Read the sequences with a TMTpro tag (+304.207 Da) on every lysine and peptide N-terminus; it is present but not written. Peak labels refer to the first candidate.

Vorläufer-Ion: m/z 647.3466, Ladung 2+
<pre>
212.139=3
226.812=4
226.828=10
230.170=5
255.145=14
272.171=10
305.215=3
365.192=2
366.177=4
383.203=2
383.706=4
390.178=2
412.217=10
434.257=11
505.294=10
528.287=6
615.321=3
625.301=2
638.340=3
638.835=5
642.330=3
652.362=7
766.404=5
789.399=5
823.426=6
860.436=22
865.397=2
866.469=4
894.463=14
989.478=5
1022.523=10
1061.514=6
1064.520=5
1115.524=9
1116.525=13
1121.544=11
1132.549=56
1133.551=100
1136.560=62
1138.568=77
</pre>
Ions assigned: y2-NH3 = 255.15; y2 = 272.17; whole tag = 305.22; y3-NH3 = 383.20; int(AFNG) = 390.18; b1 = 434.26; b2 = 505.29; y5 = 528.29; y6-NH3 = 625.30; prec-H2O++ = 638.34; prec-NH3++ = 638.84; y6 = 642.33; b3 = 652.36; b4 = 766.40; y7 = 789.40; b5 = 823.43; y8 = 860.44; a6 = 866.47; b6 = 894.46; b7 = 1022.52
Possible identities:
1. EAFNGAQPR: high, 99%
Modified residues: only the fixed ones | Monoisotopic mass: 1292.6798 Da | Share of listed intensity explained: 27% | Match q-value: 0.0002 | Protein match: Putative amidohydrolase (Bd0943, Q6MPB5) | Position in protein: 31-39 | Observed mass: 1292.679 Da | Order not fixed by the main ion series: P8-R9

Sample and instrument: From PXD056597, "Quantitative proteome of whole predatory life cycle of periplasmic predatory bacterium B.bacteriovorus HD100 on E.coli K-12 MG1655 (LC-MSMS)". The origin of the sample is Bdellovibrio bacteriovorus HD100. Conditions of this sample: strain: HD100 and K-12 MG1655; material: cell pellet; genotype: wild type; medium: Ca/HEPES buffer. Digestion: trypsin. Source instrument: Orbitrap Fusion Lumos.